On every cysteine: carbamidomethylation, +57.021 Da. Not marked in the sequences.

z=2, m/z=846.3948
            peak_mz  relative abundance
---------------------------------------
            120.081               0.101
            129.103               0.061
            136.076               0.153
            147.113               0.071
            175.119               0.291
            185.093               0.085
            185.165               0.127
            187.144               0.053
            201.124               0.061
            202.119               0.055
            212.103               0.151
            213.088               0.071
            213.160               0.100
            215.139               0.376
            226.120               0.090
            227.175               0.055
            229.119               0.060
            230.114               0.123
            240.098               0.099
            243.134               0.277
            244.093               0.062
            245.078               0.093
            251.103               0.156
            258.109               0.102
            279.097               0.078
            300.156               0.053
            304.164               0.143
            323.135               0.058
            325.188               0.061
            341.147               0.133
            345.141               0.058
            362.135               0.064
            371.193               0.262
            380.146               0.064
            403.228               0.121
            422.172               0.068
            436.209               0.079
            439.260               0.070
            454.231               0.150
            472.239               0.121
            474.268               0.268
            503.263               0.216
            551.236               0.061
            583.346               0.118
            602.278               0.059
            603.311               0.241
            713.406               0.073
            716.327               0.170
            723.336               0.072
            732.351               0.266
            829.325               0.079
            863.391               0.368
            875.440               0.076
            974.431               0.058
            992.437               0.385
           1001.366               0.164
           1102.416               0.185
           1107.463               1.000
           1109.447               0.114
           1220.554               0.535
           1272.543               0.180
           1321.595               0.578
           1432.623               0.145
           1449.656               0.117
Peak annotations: 175.119 is y1; 304.164 is y2; 403.228 is y3; 474.268 is y4; 603.311 is y5; 732.351 is y6; 863.391 is y7; 992.437 is y8; 1107.463 is y9; 1220.554 is y10; 1321.595 is y11; 1449.656 is y12; 243.134 is b2; 371.193 is b3; 472.239 is b4; 974.431 is y8-H2O; 1432.623 is y12-NH3; 716.327 is y12-H2O^2; 454.231 is b4-H2O; 215.139 is a2; 201.124 is internal LD-CO; 202.119 is internal QT-CO; 212.103 is internal QT-H2O; 229.119 is internal LD; 230.114 is internal QT; 240.098 is internal EQ-H2O; 245.078 is internal DE; 258.109 is internal EQ; 300.156 is internal EAV
Matches: {"LEQTLDEMEEAVER": 0.99}
Calculated mass: 1690.7720 Da; Mass error: +1.8 ppm; Explained intensity: 67%; Neutral mass: 1690.775 Da; Stretches of unproven order: L1-E2

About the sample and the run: The protease used was trypsin. Fragmentation method: HCD.